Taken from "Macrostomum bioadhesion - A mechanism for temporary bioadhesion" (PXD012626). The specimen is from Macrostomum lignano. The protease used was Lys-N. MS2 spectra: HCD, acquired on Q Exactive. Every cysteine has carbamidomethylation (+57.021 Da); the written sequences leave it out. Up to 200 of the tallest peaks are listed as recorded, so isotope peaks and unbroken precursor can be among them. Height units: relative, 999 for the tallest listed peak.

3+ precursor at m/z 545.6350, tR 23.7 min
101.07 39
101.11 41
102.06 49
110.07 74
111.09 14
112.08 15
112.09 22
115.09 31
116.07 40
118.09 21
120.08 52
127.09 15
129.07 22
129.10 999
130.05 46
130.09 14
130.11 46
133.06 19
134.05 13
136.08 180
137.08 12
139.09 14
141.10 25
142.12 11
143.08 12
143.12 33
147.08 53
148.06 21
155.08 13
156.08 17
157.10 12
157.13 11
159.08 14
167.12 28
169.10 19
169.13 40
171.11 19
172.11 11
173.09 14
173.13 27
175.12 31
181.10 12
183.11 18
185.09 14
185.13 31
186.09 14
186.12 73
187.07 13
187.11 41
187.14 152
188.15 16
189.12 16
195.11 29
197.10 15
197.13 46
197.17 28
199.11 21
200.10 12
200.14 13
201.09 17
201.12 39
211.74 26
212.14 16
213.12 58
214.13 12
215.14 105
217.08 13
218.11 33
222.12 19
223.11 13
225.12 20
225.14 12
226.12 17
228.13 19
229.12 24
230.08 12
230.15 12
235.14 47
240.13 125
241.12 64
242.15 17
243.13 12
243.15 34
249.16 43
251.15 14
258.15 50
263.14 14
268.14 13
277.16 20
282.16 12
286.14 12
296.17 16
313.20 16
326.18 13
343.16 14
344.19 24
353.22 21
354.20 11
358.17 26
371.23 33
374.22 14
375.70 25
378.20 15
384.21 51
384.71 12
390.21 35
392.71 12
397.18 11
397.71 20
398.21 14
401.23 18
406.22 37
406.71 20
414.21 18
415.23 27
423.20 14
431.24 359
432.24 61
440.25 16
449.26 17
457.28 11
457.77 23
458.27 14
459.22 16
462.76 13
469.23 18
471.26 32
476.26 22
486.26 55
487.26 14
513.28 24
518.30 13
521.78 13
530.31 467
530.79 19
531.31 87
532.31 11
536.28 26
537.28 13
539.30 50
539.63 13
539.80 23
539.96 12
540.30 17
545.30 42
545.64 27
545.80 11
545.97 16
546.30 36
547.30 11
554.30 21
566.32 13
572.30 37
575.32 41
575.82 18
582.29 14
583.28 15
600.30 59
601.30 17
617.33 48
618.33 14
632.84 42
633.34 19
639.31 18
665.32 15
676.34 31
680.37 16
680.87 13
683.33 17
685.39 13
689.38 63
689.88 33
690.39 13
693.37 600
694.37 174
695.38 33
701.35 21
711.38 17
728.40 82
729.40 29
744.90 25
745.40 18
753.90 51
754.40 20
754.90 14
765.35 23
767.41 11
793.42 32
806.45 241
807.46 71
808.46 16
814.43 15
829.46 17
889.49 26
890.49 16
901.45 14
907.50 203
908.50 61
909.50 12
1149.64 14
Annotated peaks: 147.08 y1, 218.11 y2, 374.22 y3, 431.24 y4, 530.31 y5, 693.37 y6, 806.45 y7, 907.50 y8, 518.30 y9(2+), 1149.64 y11, 575.32 y11(2+), 632.84 y12(2+), 689.38 y13(2+), 753.90 y14(2+), 258.15 b2, 371.23 b3, 486.26 b4, 600.30 b6, 728.40 b7, 415.23 b8(2+), 129.07 y1-H2O, 130.05 y1-NH3, 200.10 y2-H2O, 201.09 y2-NH3, 414.21 y4-NH3, 513.28 y5-NH3, 676.34 y6-NH3, 889.49 y8-H2O, 566.32 y11-H2O(2+), 680.37 y13-H2O(2+), 744.90 y14-H2O(2+), 240.13 b2-H2O, 241.12 b2-NH3, 353.22 b3-H2O, 354.20 b3-NH3, 469.23 b4-NH3, 263.14 b5-H2O(2+), 582.29 b6-H2O, 406.22 b8-H2O(2+), 406.71 b8-NH3(2+), 462.76 b9-H2O(2+), 101.11 a1, 230.15 a2, 572.30 a6, 545.64 prec(3+), 129.10 VG-CO internal, 157.10 VG internal, 186.12 GK internal, 187.14 TL-CO internal, 197.13 TL-H2O internal, 201.12 LD-CO internal, 214.13 GR internal, 215.14 TL internal, 225.12 EL-H2O internal, 229.12 LD internal, 230.08 DGG internal, 243.13 EL internal, 243.15 GGK internal, 249.16 LY-CO internal, 277.16 LY internal, 286.14 LDG internal, 313.20 VGR internal, 343.16 LDGG internal, 344.19 GGKT internal, 358.17 DGGK internal, 378.20 TLY internal, 476.26 YVGR internal, 101.07 imm. Q, 102.06 imm. E, 112.09 imm. R-NH3, 136.08 imm. Y, 130.11 VG-CO internal iso1, 137.08 imm. Y iso1, 188.15 TL-CO internal iso1, 432.24 y4 iso1, 487.26 b4 iso1, 531.31 y5 iso1, 532.31 y5 iso2, 545.97 prec(3+) iso1, 575.82 y11(2+) iso1, 601.30 b6 iso1, 633.34 y12(2+) iso1, 680.87 y13-H2O(2+) iso1, 689.88 y13(2+) iso1, 690.39 y13(2+) iso2, 694.37 y6 iso1, 695.38 y6 iso2, 729.40 b7 iso1, 745.40 y14-H2O(2+) iso1, 754.40 y14(2+) iso1, 754.90 y14(2+) iso2, 807.46 y7 iso1, 808.46 y7 iso2, 908.50 y8 iso1, 909.50 y8 iso2
Interpretation: KELDGGKTLYVGRAQ, probability 0.99
Modified residues: none; Theoretical neutral mass: 1633.8788 Da; Error: +2.7 ppm; Intensity explained: 73%; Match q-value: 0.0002; Neutral mass: 1633.883 Da